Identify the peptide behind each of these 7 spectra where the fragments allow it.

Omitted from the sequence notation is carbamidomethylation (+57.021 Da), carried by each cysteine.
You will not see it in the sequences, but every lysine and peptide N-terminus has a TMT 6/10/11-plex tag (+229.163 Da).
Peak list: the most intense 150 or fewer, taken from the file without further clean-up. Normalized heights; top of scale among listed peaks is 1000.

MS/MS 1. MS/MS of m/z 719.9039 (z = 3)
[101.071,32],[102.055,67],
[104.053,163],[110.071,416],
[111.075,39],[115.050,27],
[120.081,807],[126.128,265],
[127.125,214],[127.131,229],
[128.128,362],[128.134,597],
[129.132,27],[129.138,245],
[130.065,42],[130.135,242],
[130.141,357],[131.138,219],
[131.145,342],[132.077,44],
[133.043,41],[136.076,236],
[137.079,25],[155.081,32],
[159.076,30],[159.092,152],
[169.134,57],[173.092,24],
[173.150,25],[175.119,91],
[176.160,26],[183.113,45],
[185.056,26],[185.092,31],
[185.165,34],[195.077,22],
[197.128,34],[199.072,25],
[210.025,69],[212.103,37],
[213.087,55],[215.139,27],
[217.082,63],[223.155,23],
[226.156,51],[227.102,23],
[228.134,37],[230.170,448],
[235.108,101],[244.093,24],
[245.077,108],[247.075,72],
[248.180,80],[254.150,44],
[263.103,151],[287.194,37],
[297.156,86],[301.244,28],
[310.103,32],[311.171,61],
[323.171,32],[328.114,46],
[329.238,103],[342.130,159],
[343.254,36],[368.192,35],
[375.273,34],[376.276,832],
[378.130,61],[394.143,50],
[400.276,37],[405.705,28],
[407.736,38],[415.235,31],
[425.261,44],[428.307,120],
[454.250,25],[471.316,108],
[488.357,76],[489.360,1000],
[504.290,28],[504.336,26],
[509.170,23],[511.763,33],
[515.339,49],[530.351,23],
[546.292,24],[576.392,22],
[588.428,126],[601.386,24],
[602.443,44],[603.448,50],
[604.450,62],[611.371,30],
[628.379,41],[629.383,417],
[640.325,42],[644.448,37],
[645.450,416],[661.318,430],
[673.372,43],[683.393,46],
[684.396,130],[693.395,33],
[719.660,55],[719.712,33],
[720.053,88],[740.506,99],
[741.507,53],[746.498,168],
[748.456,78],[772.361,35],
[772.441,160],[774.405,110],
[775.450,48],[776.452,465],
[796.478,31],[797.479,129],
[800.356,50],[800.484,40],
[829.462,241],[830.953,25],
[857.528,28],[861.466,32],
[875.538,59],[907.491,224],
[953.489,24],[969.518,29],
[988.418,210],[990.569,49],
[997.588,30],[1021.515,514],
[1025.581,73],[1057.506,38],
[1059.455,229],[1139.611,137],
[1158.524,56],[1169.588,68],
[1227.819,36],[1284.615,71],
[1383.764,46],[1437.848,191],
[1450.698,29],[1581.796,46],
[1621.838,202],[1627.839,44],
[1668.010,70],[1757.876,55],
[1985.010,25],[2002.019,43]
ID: unidentified

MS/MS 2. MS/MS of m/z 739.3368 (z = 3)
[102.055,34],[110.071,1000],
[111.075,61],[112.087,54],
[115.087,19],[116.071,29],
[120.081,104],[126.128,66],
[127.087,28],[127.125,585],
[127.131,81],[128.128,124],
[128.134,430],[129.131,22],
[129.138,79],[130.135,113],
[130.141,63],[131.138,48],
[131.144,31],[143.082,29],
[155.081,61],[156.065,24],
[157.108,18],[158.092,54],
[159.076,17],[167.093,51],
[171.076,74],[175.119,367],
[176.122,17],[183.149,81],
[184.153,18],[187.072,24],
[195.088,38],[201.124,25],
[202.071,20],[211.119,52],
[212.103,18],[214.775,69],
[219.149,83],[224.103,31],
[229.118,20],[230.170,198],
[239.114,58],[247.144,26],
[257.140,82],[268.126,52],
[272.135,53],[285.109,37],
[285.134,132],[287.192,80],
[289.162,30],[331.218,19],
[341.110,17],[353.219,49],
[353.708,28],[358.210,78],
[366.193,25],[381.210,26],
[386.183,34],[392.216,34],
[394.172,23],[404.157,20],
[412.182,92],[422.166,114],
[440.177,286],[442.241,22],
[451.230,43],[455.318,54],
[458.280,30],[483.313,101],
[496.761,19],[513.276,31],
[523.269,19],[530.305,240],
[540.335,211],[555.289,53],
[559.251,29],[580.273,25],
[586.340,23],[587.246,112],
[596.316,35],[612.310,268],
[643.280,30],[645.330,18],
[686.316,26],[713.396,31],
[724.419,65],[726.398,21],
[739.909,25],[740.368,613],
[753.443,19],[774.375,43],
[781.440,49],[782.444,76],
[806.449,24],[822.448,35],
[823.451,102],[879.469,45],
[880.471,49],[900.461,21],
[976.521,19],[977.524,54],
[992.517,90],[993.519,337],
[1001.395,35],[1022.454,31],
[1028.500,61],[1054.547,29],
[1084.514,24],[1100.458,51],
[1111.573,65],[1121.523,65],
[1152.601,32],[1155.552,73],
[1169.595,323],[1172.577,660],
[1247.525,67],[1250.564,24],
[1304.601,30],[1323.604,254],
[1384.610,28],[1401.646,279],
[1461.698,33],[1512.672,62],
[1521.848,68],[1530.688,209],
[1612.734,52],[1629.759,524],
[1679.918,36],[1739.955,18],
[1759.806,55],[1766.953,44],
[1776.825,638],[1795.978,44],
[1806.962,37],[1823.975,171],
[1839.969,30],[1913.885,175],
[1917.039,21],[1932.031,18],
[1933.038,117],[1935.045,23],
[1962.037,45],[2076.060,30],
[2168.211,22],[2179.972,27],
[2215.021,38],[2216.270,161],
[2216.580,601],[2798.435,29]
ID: no confident match

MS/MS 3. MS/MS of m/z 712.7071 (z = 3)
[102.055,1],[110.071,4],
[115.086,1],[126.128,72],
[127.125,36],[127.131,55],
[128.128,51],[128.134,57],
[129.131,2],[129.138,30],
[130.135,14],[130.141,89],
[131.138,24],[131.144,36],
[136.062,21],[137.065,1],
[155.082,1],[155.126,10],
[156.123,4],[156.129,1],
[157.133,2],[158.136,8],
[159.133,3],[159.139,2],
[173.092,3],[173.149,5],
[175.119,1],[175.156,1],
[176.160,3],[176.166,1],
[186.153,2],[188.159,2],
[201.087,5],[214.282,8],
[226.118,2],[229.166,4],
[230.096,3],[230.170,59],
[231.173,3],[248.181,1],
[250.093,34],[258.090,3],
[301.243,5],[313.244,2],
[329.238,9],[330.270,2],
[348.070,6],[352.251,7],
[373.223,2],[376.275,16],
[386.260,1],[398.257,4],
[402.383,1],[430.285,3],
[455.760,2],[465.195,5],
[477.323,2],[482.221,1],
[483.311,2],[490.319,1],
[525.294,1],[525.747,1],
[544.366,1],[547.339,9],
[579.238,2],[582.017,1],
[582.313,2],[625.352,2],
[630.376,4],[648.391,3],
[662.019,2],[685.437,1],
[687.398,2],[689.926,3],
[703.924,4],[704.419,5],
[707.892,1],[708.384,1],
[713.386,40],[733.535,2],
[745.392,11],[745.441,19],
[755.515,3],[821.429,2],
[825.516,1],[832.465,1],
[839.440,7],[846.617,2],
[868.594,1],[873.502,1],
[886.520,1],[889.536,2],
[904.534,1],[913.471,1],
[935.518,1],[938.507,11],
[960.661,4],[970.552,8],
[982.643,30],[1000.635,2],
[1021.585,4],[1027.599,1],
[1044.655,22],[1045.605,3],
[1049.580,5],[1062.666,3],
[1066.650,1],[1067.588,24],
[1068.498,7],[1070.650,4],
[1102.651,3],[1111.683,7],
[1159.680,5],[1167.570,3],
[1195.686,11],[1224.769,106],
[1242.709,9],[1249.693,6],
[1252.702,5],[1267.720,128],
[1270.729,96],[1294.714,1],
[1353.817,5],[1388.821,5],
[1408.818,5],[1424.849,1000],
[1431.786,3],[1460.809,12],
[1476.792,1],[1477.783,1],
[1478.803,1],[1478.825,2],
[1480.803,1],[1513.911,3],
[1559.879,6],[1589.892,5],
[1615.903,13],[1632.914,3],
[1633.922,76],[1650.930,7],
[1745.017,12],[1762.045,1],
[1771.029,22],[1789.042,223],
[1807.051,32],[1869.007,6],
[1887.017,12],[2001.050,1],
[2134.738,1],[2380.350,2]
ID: no peptide assigned

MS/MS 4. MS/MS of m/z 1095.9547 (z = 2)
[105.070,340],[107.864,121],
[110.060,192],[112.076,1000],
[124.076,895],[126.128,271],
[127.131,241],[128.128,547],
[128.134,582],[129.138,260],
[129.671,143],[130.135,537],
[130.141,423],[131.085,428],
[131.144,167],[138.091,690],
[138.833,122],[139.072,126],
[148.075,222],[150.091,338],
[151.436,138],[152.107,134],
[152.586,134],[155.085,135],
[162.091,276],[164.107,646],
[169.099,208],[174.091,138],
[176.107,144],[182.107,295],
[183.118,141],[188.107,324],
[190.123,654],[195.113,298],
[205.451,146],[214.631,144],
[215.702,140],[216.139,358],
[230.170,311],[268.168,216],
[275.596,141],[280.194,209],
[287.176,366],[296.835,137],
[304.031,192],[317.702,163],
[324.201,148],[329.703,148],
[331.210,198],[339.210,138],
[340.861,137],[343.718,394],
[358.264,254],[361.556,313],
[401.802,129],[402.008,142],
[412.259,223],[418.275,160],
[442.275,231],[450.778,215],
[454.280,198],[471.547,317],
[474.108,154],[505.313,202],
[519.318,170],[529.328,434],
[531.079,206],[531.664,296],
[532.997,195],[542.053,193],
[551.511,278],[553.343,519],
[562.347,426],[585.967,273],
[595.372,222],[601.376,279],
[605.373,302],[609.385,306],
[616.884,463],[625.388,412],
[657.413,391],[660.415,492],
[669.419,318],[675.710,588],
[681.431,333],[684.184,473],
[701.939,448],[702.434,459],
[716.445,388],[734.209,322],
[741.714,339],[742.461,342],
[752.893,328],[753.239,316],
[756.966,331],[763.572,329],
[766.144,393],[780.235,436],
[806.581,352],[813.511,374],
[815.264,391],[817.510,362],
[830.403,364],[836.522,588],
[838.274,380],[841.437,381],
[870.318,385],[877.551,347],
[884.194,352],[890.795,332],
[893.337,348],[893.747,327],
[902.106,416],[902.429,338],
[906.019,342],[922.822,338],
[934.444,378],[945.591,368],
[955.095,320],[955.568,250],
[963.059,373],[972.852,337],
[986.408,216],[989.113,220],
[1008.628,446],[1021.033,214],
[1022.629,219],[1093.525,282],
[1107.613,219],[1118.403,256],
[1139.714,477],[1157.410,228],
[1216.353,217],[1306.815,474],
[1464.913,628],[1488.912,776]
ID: not identified

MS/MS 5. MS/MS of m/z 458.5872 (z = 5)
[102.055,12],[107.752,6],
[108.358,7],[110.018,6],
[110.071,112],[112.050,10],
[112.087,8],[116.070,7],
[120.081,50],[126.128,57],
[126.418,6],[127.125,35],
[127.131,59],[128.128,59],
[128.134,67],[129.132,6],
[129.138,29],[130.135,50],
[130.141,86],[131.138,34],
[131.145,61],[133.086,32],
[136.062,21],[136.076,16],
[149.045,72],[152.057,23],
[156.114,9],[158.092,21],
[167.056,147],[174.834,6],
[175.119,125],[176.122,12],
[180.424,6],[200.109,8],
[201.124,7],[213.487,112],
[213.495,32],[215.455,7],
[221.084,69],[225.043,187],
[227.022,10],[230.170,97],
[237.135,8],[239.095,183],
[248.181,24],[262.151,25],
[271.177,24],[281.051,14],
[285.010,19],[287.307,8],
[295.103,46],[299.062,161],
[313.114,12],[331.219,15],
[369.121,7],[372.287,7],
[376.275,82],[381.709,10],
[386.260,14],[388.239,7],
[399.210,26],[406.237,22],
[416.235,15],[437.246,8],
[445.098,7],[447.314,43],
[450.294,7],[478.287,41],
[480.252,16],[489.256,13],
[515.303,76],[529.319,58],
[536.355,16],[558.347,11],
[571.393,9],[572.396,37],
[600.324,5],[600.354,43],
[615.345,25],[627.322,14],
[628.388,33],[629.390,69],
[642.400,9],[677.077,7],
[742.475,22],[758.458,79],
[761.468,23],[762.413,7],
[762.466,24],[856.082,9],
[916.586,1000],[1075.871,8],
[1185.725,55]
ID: no reliable match

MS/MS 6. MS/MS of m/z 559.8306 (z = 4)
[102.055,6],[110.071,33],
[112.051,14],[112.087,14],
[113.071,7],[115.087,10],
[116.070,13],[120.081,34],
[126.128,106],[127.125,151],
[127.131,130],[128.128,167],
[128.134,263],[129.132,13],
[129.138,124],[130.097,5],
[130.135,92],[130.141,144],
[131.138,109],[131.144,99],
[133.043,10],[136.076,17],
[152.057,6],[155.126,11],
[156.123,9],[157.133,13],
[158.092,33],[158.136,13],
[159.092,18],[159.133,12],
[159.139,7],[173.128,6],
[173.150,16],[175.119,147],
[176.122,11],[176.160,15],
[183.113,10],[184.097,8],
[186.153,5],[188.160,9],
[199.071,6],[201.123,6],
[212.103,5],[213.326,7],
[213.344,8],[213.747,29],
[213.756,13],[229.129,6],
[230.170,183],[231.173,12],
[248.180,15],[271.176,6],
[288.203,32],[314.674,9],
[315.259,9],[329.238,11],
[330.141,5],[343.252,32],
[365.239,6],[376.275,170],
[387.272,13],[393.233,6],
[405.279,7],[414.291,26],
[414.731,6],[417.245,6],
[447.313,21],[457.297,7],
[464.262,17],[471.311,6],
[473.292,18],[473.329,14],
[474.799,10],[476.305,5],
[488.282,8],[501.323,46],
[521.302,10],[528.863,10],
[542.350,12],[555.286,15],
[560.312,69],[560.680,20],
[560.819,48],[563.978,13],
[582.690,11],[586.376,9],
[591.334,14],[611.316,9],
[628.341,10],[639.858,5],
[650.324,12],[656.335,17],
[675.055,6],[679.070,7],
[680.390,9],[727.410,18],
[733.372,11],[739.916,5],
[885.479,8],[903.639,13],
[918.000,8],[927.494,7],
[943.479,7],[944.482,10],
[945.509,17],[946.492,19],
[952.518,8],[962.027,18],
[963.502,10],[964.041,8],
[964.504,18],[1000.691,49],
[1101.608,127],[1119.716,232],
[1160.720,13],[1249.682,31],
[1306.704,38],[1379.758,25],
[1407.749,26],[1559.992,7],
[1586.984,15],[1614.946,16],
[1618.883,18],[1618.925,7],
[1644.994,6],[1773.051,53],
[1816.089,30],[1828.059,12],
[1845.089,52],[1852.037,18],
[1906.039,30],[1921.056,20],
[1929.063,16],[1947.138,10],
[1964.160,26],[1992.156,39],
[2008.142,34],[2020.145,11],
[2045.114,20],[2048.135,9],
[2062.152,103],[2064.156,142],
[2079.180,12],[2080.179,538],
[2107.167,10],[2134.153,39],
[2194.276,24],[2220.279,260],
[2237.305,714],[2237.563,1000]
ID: no confident match

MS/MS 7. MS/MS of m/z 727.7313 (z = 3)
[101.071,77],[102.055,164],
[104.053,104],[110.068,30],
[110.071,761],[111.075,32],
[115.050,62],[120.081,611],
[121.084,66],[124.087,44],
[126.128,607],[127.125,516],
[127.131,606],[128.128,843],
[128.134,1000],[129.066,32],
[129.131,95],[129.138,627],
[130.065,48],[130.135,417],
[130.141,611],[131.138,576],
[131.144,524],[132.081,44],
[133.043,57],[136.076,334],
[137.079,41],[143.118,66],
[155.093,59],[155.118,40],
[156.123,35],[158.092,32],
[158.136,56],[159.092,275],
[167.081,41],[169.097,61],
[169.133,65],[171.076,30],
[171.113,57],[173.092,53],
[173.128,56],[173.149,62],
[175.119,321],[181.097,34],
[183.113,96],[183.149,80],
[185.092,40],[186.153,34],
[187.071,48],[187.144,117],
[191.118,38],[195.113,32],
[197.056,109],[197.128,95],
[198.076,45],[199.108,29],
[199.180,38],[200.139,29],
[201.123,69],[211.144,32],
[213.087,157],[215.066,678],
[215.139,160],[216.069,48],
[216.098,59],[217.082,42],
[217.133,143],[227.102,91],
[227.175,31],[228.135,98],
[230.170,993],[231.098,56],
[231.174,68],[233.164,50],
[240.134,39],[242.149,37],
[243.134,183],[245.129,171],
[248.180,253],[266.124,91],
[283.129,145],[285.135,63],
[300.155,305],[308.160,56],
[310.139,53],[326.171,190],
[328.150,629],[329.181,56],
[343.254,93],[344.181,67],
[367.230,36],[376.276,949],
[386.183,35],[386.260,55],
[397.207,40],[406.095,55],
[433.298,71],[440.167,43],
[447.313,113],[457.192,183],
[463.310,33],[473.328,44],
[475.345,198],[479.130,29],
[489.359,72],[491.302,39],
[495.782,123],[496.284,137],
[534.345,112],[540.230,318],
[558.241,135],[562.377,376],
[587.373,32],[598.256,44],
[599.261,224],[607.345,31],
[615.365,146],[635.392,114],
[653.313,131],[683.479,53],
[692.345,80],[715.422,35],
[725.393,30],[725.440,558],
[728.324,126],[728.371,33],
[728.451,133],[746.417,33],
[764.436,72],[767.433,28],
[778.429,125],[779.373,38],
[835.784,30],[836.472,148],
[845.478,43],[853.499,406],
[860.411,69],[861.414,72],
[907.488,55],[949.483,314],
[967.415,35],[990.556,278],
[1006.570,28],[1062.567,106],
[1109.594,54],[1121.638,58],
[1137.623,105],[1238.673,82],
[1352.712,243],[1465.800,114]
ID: not identified

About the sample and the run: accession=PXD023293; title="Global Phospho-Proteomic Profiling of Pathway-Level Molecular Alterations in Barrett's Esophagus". The biological material was derived from Homo sapiens. Peptides were produced with trypsin as the protease. Measured on Q Exactive HF-X. These are deconvoluted peaks, so an ion of higher charge, the precursor included, can appear at its 1+ m/z.